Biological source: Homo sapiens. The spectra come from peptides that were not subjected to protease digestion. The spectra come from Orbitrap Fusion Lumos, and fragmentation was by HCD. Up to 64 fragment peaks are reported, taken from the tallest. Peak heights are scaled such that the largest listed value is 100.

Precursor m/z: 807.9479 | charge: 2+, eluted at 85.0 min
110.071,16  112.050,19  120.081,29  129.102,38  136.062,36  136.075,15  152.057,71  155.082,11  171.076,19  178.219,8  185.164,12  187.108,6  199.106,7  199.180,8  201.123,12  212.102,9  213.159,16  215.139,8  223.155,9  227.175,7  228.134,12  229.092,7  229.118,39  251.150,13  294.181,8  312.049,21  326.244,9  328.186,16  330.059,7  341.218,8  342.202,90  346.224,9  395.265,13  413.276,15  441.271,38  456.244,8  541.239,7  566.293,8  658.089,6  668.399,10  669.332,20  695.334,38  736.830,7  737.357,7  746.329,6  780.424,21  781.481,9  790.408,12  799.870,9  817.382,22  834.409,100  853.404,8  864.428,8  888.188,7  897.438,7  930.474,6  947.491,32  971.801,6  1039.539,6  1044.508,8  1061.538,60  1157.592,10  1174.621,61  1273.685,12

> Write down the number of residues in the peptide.
The peptide has 14 residues.

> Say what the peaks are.
294.181 is y(2), 737.357 is y(6), 834.409 is y(7), 947.491 is y(8), 1061.538 is y(9), 1174.621 is y(10), 1273.685 is y(11), 229.118 is b(2), 342.202 is b(3), 441.271 is b(4), 668.399 is b(6), 781.481 is b(7), 817.382 is y(7)-17, 930.474 is y(8)-17, 1044.508 is y(9)-17, 1157.592 is y(10)-17, 201.123 is a(2), 413.276 is a(4), 185.164 is internal LV-28, 212.102 is internal PN, 213.159 is internal LV, 228.134 is internal IN, 229.092 is internal NN, 326.244 is internal LVI, 328.186 is internal DLV, 341.218 is internal INL, 541.239 is internal PNNNT, 669.332 is internal PNNNTK, 120.081 is Imm-F

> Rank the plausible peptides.
1. IDLVINLPNNNTKF: 99%

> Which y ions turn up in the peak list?
y2, y6, y7, y8, y9, y10 and y11.

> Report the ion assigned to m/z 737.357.
That peak, m/z 737.357, is y(6): the last 6 residues (NNNTKF), charge 1+.

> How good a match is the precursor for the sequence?
The deviation from the calculated m/z of 807.9461 is +2.2 ppm.

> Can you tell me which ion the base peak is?
Identity of m/z 834.409: y(7) - the last 7 residues (PNNNTKF), charge 1+.